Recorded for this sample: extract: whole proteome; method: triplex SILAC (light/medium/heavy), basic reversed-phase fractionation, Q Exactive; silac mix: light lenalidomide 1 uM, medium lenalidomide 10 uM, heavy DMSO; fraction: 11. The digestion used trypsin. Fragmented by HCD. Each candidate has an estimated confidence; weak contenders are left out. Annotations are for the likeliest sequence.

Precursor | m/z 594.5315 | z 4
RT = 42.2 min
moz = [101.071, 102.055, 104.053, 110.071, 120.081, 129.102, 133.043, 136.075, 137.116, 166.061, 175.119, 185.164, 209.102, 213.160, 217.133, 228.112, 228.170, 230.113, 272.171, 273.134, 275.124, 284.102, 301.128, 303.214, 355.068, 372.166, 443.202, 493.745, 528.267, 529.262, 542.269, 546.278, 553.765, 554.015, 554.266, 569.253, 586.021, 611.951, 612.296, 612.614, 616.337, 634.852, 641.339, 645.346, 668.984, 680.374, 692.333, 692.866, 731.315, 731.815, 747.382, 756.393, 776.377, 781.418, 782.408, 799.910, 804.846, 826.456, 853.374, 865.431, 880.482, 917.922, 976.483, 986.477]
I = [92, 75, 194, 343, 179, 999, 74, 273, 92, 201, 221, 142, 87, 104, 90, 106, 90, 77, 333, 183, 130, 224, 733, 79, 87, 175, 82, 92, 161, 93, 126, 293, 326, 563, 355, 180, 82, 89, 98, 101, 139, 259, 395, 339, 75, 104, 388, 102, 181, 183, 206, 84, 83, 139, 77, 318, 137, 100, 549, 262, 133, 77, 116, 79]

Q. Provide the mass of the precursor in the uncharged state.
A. M = (m/z − 1.00728) × 4 = 2374.097 Da.

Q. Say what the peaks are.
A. {"175.119": "y1 +R", "641.339": "y5", "826.456": "y7 +GK", "986.477": "y8 +C(+57.02)", "493.745": "y8^2", "731.315": "y12^2", "804.846": "y13^2 +F", "853.374": "y14^2 +P", "569.253": "y14^3", "611.951": "y15^3 +K", "692.333": "y18^3 +AAV", "553.765": "y19^4 +H", "301.128": "b2 +YH", "372.166": "b3 +A", "443.202": "b4 +A", "542.269": "b5 +V", "273.134": "a2", "102.055": "imm E", "110.071": "imm H", "120.081": "imm F", "133.043": "imm C(cam)", "136.075": "imm Y", "554.015": "y19^4 isotope", "554.266": "y19^4 2nd isotope", "731.815": "y12^2 isotope"}

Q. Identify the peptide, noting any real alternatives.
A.
1. YHAAVKPFGC(+57.02)EEC(+57.02)GKGFVYR - 0.99